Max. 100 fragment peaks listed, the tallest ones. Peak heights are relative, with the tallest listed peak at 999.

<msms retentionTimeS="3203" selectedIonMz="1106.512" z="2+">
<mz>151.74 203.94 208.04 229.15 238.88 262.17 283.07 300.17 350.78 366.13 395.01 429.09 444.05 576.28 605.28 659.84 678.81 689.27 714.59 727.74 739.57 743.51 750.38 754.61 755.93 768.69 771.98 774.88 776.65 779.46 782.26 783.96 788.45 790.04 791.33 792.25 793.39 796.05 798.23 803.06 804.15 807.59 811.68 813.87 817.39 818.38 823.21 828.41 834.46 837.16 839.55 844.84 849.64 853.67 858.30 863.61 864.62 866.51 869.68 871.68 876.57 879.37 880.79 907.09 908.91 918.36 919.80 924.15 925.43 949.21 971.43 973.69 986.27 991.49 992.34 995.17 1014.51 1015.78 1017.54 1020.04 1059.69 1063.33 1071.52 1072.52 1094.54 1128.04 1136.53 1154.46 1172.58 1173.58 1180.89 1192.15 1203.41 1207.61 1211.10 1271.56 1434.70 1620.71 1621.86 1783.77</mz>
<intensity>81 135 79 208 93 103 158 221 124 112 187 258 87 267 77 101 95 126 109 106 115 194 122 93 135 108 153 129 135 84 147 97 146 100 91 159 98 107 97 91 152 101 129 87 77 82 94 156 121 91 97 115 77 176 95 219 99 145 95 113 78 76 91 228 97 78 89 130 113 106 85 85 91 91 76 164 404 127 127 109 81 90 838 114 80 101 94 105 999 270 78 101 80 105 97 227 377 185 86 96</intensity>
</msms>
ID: NNAEYGEYVTGPEVINAESR
Certainty: 0.99
Formula: C94H142N26O36; Monoisotopic mass: 2211.0080 Da; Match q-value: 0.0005; Measured neutral mass: 2211.009 Da; Cleavage: one end was not made by the enzyme
Peak labels:
229.15: b2+
262.17: y2+
283.07: b3-NH3+
300.17: b3+
429.09: b4+
576.28: y5+
689.27: y6+
750.38: a7+
788.45: y7+
1014.51: y9+
1071.52: y10+
1072.52: y10+ isotope
1172.58: y11+
1173.58: y11+ isotope
1271.56: y12+
1434.70: y13+
1620.71: y15+
1621.86: y15+ isotope
1783.77: y16+

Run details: The proteins underwent trypsin digestion. Spectra from Orbitrap Fusion, fragmentation method HCD. Fragment tolerance: 0.5 m/z.